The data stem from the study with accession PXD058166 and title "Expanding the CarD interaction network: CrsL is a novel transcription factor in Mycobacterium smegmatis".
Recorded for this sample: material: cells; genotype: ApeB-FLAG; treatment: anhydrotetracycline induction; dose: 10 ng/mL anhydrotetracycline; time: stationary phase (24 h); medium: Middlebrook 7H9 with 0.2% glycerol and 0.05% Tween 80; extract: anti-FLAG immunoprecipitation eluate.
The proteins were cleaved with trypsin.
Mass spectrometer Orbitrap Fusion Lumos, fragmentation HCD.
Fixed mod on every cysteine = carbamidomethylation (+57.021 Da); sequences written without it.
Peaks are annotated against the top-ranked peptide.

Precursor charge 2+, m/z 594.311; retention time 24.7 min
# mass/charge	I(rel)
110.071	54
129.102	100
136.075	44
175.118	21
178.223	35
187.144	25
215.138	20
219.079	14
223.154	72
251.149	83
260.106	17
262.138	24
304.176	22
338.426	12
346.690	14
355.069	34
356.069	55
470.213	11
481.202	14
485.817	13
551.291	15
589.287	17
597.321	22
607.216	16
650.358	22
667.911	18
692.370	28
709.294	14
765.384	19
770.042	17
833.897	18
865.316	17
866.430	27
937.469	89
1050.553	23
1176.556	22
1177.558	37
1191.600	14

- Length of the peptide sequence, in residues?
  Its length is 11 residues.

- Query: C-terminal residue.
  R = arginine.

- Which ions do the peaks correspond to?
  imm(H) (110.071); y1 (175.118); a2 (223.154); b2 (251.149); b3-H2O (304.176); y5 (551.291); y6 (650.358); y7 (765.384); y8 (866.430); y9 (937.469); y10 (1050.553)

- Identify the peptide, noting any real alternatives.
  HLATDVTFGAR
Est. probability: 99%

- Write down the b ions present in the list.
  b2.